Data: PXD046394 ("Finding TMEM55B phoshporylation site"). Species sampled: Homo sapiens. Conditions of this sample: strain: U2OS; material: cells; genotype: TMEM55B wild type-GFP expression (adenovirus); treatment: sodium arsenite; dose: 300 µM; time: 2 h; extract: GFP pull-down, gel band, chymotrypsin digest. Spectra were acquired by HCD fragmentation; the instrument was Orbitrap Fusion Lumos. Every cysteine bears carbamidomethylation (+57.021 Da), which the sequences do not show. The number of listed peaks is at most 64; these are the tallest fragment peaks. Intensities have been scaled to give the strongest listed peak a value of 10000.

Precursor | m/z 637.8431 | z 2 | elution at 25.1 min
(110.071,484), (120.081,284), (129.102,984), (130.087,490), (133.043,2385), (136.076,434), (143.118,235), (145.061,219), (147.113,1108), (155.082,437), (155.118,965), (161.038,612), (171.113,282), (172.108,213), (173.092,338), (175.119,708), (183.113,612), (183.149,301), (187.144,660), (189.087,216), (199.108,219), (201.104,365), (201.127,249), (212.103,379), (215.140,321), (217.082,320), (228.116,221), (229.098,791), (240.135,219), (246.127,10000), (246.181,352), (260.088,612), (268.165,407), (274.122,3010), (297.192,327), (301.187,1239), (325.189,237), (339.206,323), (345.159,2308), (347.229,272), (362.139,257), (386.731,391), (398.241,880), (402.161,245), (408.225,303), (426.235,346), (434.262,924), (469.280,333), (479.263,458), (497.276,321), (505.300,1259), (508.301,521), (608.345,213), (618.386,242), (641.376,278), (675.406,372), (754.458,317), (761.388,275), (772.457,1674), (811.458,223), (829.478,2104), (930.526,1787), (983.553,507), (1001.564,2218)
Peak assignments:
mz,ion
147.11,y1+ +K
246.18,y2+ +V
347.23,y3+ +T
434.26,y4+ +S
505.30,y5+ +A
618.39,y6+ +I
675.41,y7+ +G
772.46,y8+ +P
386.73,y8++
829.48,y9+ +G
930.53,y10+ +T
1001.56,y11+ +A
274.12,b2+ +CL
345.16,b3+ +A
129.10,y1-H2O+
130.09,y1-NH3+
983.55,y11-H2O+
133.04,a1+
246.13,a2+
143.12,int(GI-CO)
155.08,int(GP)
171.11,int(GI)
173.09,int(AT)
189.09,int(ST)
212.10,int(GPG)
268.17,int(PGI)
325.19,int(GPGI)
339.21,int(PGIA)
426.24,int(PGIAS)
Top hit: CLATGPGIASTVK, probability 0.99
Chemical formula: C54H95N15O18S | Theoretical neutral mass: 1273.6700 Da | Precursor mass error: +1.3 ppm | Share of listed intensity explained: 70% | Backbone bonds with an ion: 11 of 12 | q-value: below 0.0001 | Source protein: Filamin-B (FLNB, O75369) | Location: 1617-1629 | Species: Homo sapiens